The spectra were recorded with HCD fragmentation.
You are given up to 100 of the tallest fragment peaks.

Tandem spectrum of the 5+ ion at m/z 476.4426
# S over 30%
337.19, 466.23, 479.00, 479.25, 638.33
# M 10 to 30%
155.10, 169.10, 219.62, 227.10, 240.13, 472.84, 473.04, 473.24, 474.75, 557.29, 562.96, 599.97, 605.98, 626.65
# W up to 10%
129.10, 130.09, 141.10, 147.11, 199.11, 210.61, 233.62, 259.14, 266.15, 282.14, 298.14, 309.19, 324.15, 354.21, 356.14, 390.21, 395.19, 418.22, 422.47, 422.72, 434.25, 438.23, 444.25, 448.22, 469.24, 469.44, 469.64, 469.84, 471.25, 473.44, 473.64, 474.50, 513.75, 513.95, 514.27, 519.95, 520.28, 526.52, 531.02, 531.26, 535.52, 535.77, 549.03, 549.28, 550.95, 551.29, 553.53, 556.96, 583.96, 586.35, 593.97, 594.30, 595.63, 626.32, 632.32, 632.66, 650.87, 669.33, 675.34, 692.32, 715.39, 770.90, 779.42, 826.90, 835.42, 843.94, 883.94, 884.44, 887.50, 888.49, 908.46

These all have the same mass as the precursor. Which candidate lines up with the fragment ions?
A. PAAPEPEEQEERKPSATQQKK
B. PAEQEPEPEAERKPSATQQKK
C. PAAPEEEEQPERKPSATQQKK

Which one? A, PAAPEPEEQEERKPSATQQKK.

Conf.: 0.99
Ions assigned: 147.11 = y1, 887.50 = y8, 444.25 = y8^2+, 586.35 = y10^2+, 650.87 = y11^2+, 434.25 = y11^3+, 715.39 = y12^2+, 779.42 = y13^2+, 519.95 = y13^3+, 843.94 = y14^2+, 562.96 = y14^3+, 908.46 = y15^2+, 605.98 = y15^3+, 638.33 = y16^3+, 169.10 = b2, 240.13 = b3, 337.19 = b4, 466.23 = b5, 692.32 = b7, 129.10 = y1-18, 130.09 = y1-17, 835.42 = y14-17^2+, 448.22 = b5-18, 141.10 = a2, 309.19 = a4, 438.23 = a5, 472.84 = prec-18^5+, 473.04 = prec-17^5+, 199.11 = PE-28 internal, 227.10 = PE internal, 298.14 = APE internal, 324.15 = PEP internal, 356.14 = EPE internal, 395.19 = APEP internal, 473.24 = prec-17^5+ isotope, 473.44 = prec-17^5+ 2nd isotope, 473.64 = prec-17^5+ 3rd isotope, 520.28 = y13^3+ isotope, 888.49 = y8 isotope